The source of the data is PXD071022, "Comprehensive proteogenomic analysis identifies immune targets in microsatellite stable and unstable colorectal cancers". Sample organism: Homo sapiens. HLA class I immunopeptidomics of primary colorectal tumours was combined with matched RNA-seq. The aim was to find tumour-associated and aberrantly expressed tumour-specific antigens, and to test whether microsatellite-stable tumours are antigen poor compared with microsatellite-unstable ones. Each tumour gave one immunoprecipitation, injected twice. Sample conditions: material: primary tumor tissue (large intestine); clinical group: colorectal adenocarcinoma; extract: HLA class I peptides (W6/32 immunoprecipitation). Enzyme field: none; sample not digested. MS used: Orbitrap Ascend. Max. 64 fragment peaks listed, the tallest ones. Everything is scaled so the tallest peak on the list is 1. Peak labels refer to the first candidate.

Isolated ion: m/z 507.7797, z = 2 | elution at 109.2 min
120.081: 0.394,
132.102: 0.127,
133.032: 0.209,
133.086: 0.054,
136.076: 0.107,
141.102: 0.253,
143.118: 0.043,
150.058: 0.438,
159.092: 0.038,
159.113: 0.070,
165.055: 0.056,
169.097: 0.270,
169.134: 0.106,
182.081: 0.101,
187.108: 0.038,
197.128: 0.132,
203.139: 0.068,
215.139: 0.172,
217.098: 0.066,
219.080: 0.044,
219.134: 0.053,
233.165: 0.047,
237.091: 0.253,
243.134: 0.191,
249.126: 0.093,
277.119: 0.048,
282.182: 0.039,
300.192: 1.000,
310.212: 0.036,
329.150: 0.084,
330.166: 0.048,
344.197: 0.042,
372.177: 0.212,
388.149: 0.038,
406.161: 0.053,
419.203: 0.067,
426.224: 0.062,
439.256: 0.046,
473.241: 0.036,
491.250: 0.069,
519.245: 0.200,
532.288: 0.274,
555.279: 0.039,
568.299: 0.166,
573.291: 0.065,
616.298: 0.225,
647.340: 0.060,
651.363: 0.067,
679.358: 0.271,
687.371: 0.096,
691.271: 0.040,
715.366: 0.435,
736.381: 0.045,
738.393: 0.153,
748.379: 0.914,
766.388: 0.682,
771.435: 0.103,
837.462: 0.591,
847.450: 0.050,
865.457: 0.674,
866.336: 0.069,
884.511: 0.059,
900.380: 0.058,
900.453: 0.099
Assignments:
immonium F	120.081
y1	132.102
y2	203.139
a2	215.139
b2	243.134
y3-H2O	282.182
y3	300.192
internal-FPV	344.197
b3	372.177
internal-EEF-H2O	388.149
internal-EEF	406.161
internal-EFPV	473.241
a4	491.250
b4	519.245
b5	616.298
a6	687.371
b6	715.366
First choice: IEEFPVPAL, probability 99%
Mods: none; Error: +1.5 ppm; Explained intensity: 32%; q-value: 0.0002; Species: Homo sapiens; Neutral mass: 1013.545 Da; Residues whose order the peaks leave open: I1-E2